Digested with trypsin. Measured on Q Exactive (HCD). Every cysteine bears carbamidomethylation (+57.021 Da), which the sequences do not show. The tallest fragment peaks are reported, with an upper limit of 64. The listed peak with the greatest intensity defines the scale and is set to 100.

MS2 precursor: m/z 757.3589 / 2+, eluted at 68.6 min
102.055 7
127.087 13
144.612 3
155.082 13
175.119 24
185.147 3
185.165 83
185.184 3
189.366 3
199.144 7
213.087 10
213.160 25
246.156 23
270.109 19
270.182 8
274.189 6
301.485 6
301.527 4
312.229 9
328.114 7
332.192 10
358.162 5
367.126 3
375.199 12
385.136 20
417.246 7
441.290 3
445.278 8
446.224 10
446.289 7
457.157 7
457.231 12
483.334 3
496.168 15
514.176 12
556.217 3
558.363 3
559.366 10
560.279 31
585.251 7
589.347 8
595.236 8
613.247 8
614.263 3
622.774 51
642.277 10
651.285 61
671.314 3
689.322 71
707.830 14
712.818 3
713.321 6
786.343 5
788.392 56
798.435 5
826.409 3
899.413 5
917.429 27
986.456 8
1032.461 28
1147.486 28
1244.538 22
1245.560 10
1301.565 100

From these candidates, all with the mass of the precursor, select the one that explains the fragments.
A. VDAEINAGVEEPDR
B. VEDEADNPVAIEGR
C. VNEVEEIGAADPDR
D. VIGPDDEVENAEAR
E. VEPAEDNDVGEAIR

Which one? D, VIGPDDEVENAEAR.

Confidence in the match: almost certain, 99%
Assignments: 102.055: E immonium | 127.087: int(GP-28) | 155.082: int(GP) | 175.119: y1 | 185.165: a2 | 213.087: int(PD) | 213.160: b2 | 246.156: y2 | 270.109: int(GPD) | 270.182: b3 | 328.114: int(PDD) | 358.162: int(EVE) | 375.199: y3 | 385.136: int(GPDD) | 457.157: int(PDDE) | 560.279: y5 | 614.263: y11-17(2+) | 622.774: y11(2+) | 642.277: y12-18(2+) | 651.285: y12(2+) | 671.314: y6-18 | 689.322: y6 | 707.830: y13(2+) | 788.392: y7 | 917.429: y8 | 1032.461: y9 | 1147.486: y10 | 1244.538: y11 | 1301.565: y12